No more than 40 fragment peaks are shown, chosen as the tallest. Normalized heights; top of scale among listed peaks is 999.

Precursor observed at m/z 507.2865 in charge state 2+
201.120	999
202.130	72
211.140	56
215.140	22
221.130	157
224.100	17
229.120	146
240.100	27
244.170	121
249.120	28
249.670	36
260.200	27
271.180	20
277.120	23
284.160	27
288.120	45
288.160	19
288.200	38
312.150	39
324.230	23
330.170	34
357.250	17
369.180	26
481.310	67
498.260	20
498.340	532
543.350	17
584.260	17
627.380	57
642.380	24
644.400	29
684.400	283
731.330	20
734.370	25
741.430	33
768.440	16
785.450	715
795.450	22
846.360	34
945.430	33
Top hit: DITGEPLIR
Confidence in the match: high
Not ruled out: -
Elemental formula: C44H76N12O15; Precursor mass error: +3.1 ppm; Cleavages seen: 5 of 8; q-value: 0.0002; Peptide ends: one end was not made by the enzyme
Marked peaks: {"201.12": "a2", "215.14": "internal IT", "229.12": "b2", "249.67": "y4++", "271.18": "y2-NH3", "288.12": "internal TGE", "288.20": "y2", "312.15": "b3-H2O", "324.23": "internal PLI", "330.17": "b3", "369.18": "b4-H2O", "481.31": "y4-NH3", "498.34": "y4", "627.38": "y5", "684.40": "y6", "768.44": "y7-NH3", "785.45": "y7"}

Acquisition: Sampled organism(s): Rattus norvegicus. The digest was prepared with trypsin. What were the spectra measured on? Q Exactive HF-X.